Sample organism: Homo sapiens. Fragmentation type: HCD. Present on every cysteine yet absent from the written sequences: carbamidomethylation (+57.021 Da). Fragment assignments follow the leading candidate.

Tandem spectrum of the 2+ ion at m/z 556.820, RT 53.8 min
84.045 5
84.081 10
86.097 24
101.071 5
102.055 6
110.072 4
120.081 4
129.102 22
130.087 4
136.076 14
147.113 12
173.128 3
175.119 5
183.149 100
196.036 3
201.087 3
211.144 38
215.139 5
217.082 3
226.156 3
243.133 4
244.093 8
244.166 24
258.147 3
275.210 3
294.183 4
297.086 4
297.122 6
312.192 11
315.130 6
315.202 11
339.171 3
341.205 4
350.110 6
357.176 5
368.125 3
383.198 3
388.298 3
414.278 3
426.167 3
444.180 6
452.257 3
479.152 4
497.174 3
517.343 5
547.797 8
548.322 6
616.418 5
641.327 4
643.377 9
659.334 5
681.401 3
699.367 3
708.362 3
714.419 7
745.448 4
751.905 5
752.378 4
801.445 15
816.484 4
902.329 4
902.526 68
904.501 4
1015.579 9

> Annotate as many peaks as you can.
{"imm. K-NH3": 84.08, "imm. L/I": 86.10, "y1-H2O": 129.10, "y1-NH3": 130.09, "y1": 147.11, "a2": 183.15, "b2": 211.14, "int IT": 215.14, "y2-H2O": 226.16, "y2": 244.17, "b3-H2O": 294.18, "b3": 312.19, "y3": 315.20, "y7": 643.38, "b8": 699.37, "y8": 714.42, "y9": 801.45, "y11": 1015.58}

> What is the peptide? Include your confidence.
PITSASAAVAPK (0.99)